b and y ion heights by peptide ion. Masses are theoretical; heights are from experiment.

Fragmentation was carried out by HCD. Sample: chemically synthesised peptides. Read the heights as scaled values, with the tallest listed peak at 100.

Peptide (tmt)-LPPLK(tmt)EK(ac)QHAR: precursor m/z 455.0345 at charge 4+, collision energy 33
1) (175.1190, 17) "y1"
2) (192.1111, 8) "y3^2"
3) (246.1561, 17) "y2"
4) (256.1404, 1) "y4^2"
5) (341.1932, 8) "y5^2"
6) (343.2543, 100) "b1"
7) (383.2150, 42) "y3"
8) (389.8980, 2) "y7^3"
9) (405.7145, 4) "y6^2"
10) (440.3070, 12) "b2"
11) (459.9437, 4) "y9^3"
12) (492.2946, 24) "y10^3"
13) (504.3545, 39) "b5^2"
14) (511.2736, 34) "y4"
15) (524.6606, 3) "b9^3"
16) (548.3397, 3) "b10^3"
17) (568.8758, 28) "b6^2"
18) (584.3434, 40) "y7^2"
19) (640.8854, 11) "y8^2"
20) (650.4438, 3) "b4"
21) (653.9286, 11) "b7^2"
22) (681.3791, 12) "y5"
23) (689.4119, 10) "y9^2"
24) (717.9579, 6) "b8^2"
25) (737.9382, 4) "y10^2"
26) (810.4217, 11) "y6"

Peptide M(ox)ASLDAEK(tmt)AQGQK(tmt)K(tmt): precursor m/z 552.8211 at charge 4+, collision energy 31
1) (219.0798, 22) "b2"
2) (306.1118, 6) "b3"
3) (376.2757, 4) "y1"
4) (431.2997, 1) "y3^2"
5) (459.8105, 20) "y4^2"
6) (492.3273, 11) "y7^3"
7) (523.8398, 13) "y5^2"
8) (535.3415, 13) "y8^3"
9) (546.2839, 2) "b8^2"
10) (559.0205, 27) "y9^3"
11) (559.3583, 39) "y6^2"
12) (597.3628, 45) "y10^3"
13) (635.0575, 44) "y11^3"
14) (664.0682, 100) "y12^3"
15) (687.7472, 23) "y13^3"

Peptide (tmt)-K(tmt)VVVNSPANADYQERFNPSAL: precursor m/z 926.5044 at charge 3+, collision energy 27
1) (132.1019, 3) "y1"
2) (203.1390, 6) "y2"
3) (290.1711, 2) "y3"
4) (294.2177, 3) "b1^2"
5) (343.7519, 9) "b2^2"
6) (387.2238, 53) "y4"
7) (393.2861, 32) "b3^2"
8) (442.8203, 32) "b4^2"
9) (499.8418, 44) "b5^2"
10) (501.2667, 5) "y5"
11) (543.3578, 100) "b6^2"
12) (587.4281, 4) "b1"
13) (591.8842, 3) "b7^2"
14) (627.4027, 37) "b8^2"
15) (648.3351, 1) "y6"
16) (684.4242, 34) "b9^2"
17) (686.4965, 4) "b2"
18) (719.9427, 28) "b10^2"
19) (777.4562, 40) "b11^2"
20) (785.5649, 6) "b3"
21) (804.4363, 7) "y7"
22) (846.9025, 11) "y15^2"
23) (858.9879, 3) "b12^2"
24) (884.6334, 7) "b4"
25) (890.4185, 3) "y16^2"
26) (923.0172, 4) "b13^2"
27) (933.4789, 6) "y8"
28) (987.5385, 3) "b14^2"
29) (998.6763, 8) "b5"
30) (1061.5375, 6) "y9"
31) (1065.5890, 3) "b15^2"
32) (1085.7083, 12) "b6"
33) (1139.1233, 3) "b16^2"
34) (1196.1447, 30) "b17^2"
35) (1224.6007, 10) "y10"
36) (1253.7982, 2) "b8"
37) (1288.1871, 2) "b19^2"
38) (1339.6277, 9) "y11"
39) (1410.6648, 4) "y12"
40) (1524.7078, 3) "y13"
41) (1595.7449, 1) "y14"
42) (1692.7976, 2) "y15"